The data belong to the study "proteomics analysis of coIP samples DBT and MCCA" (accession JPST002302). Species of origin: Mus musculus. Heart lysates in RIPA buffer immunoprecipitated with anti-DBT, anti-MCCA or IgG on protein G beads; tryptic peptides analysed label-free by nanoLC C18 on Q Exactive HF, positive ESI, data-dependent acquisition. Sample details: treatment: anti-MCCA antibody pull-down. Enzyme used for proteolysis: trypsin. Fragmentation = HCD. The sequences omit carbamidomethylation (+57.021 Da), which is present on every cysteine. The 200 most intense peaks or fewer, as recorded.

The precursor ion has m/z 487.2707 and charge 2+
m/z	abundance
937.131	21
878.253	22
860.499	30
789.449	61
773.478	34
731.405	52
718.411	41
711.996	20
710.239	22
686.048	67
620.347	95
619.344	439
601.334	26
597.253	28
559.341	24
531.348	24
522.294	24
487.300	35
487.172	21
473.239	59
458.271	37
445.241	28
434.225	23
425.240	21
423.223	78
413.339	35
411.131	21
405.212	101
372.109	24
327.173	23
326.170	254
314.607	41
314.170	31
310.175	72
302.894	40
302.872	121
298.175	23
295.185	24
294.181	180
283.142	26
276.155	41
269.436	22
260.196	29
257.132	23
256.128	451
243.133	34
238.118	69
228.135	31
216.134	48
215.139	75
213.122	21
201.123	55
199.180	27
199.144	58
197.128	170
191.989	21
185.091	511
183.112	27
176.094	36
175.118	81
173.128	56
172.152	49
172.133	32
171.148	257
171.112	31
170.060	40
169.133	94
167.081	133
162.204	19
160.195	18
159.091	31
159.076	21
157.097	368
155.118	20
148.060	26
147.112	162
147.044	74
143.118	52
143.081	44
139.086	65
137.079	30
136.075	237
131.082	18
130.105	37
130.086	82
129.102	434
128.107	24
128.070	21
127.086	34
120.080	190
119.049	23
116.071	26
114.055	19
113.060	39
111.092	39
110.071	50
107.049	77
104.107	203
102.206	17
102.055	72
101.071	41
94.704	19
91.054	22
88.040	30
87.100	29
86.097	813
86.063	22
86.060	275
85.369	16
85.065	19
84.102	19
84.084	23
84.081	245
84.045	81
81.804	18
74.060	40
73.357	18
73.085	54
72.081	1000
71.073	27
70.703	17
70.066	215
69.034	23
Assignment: (+42.01)-AAAVPVEFK 0.80
Identified fragments:
y1	147.112
y2	294.181
y3	423.223
y4	522.294
y5	619.344
y5++	310.175
y6	718.411
y7	789.449
b1	114.055
b2	185.091
b3	256.128
y1-H2O	129.102
y1-NH3	130.086
y3-H2O	405.212
y5-H2O	601.334
b2-H2O	167.081
b3-H2O	238.118
a1	86.060
a2	157.097
a3	228.135
internal AA	143.081
internal AV-CO	143.118
internal VP-CO	169.133
internal AV	171.112
internal VP	197.128
internal PVE	326.170
internal VPVE	425.240
internal PVEF	473.239
immonium P	70.066
immonium V	72.081
immonium E-H2O	84.045
immonium K-NH3	84.081
immonium E	102.055
immonium F	120.080
immonium V 13C	73.085
y1-H2O 13C	130.105
b3 13C	257.132
y2 13C	295.185
internal PVE 13C	327.173
y5 13C	620.347